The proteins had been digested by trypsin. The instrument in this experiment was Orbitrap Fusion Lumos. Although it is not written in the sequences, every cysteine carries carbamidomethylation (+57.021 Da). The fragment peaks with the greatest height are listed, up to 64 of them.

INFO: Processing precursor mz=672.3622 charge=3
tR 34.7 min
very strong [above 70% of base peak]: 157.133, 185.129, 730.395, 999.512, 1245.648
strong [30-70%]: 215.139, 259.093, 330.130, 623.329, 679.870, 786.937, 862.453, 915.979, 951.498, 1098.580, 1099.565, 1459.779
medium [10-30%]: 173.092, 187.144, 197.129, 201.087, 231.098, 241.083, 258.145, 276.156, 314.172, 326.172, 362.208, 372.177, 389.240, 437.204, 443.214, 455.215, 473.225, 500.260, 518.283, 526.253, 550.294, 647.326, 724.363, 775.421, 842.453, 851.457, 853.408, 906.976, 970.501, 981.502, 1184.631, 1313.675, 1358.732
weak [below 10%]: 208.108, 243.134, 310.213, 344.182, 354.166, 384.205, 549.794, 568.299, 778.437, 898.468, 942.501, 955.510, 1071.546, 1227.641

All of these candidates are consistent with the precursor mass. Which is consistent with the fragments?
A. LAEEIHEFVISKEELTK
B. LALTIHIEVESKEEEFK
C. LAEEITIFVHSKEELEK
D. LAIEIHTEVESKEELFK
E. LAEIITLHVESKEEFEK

The peptide is LAEEITIFVHSKEELEK (C). Matched b and y ions: 9 for A, 3 for B, 23 for C, 5 for D and 6 for E.

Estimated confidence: confident, 99%
Peak labels: [(999.512, "y_8"), (1245.648, "y_10"), (157.133, "a_2"), (185.129, "b_2"), (730.395, "y_12^2+"), (862.453, "y_7"), (1098.580, "y_9"), (623.329, "y_10^2+"), (951.498, "y_16^2+"), (259.093, "int. EE"), (679.870, "y_11^2+"), (915.979, "y_15^2+"), (786.937, "y_13^2+"), (215.139, "int. IT"), (330.130, "int. AEE"), (1459.779, "y_12"), (201.087, "int. AE"), (187.144, "int. IT-CO"), (851.457, "y_14^2+"), (1358.732, "y_11"), (314.172, "b_3"), (906.976, "y_15-H2O^2+"), (326.172, "int. EIT-H2O"), (443.214, "b_4"), (258.145, "y_2-H2O"), (500.260, "y_8^2+"), (241.083, "int. EE-H2O"), (775.421, "y_6"), (276.156, "y_2"), (231.098, "int. EE-CO"), (362.208, "int. TIF"), (372.177, "int. EEI"), (981.502, "y_8-H2O"), (389.240, "y_3"), (647.326, "y_5"), (473.225, "int. EEIT"), (197.129, "int. IT-H2O"), (518.283, "y_4"), (173.092, "int. AE-CO"), (550.294, "y_9^2+ M+1"), (842.453, "y_14-H2O^2+"), (549.794, "y_9^2+"), (1227.641, "y_10-H2O"), (354.166, "int. EEI-H2O"), (344.182, "int. EIT"), (243.134, "int. EI"), (942.501, "y_16-H2O^2+"), (384.205, "int. FVH")]